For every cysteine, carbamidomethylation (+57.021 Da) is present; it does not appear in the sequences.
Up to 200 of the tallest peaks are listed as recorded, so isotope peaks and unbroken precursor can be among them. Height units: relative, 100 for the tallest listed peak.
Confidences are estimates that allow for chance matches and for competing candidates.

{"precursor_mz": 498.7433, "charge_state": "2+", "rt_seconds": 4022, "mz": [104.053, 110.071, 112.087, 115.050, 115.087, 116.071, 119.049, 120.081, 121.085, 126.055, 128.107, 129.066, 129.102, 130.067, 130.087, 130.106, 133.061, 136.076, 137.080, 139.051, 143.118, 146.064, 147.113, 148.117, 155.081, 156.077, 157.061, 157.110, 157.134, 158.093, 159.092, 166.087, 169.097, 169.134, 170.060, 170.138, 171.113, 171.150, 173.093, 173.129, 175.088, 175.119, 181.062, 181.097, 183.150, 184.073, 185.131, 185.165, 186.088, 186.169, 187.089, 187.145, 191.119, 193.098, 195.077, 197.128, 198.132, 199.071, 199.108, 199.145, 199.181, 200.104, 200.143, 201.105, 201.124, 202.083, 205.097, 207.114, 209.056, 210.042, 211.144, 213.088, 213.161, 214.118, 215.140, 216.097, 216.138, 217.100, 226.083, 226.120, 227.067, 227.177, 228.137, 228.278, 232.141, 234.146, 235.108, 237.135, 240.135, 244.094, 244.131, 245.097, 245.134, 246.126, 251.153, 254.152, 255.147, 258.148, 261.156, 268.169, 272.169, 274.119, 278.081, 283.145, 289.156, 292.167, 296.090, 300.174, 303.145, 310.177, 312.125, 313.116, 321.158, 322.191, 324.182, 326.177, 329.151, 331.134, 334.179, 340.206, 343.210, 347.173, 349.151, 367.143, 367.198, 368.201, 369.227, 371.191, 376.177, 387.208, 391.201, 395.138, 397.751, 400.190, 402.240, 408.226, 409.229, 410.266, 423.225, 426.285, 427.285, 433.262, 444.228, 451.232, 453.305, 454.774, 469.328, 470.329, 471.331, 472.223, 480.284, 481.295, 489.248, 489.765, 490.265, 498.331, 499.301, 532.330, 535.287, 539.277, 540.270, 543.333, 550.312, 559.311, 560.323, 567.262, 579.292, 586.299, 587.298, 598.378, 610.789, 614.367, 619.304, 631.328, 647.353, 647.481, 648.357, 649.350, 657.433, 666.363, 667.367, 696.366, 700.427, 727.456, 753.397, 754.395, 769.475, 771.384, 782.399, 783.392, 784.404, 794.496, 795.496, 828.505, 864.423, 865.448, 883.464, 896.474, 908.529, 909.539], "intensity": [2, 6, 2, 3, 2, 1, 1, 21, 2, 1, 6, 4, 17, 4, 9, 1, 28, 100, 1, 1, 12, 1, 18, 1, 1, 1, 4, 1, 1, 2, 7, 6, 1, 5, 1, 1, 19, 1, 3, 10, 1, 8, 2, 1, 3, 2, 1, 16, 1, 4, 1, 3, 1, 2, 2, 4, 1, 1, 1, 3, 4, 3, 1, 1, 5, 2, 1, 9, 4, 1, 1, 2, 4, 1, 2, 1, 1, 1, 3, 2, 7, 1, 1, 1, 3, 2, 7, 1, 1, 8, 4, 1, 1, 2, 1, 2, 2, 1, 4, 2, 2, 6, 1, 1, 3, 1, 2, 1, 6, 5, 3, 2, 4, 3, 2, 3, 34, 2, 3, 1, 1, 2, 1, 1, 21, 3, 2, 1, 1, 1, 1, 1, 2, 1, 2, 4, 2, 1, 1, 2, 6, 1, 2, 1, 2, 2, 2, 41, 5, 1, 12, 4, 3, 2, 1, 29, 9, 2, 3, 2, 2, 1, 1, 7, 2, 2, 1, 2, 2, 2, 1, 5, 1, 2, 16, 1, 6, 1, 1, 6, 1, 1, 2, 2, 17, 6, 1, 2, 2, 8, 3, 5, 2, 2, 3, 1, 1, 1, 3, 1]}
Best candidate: DQSWLGYK (0.99)
Modified residues: none
Formula: C46H65N11O14
Error: +0.8 ppm
From protein: Protein kinase domain-containing protein (101744627, A0A8R2ALT0)
Position in protein: 166-173
Protein's organism: Bombyx mori
Explained peaks: 136.076 immonium Y, 367.198 y3, 147.113 y1, 129.102 y1-H2O, 753.397 y6, 480.284 y4, 130.087 y1-NH3, 244.094 b2, 227.067 b2-NH3, 159.092 immonium W, 754.395 y6 13C, 666.363 y5, 310.177 y2, 864.423 y7-NH3, 334.179 int. LGY, 368.201 y3 13C, 226.083 b2-H2O, 444.228 int. SWLG, 313.116 b3-H2O, 667.367 y5 13C, 137.080 immonium Y 13C, 245.097 b2 13C, 292.167 y2-H2O, 216.097 a2, 148.117 y1 13C, 130.106 y1-H2O 13C

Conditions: The biological material was derived from Bombyx mori. Experimental condition: material: whole animal; time: pupa, day 3 post-pupation; stage: pupa. Peptides were generated by digestion with trypsin. Mass spectrometer Orbitrap Exploris 480, fragmentation HCD.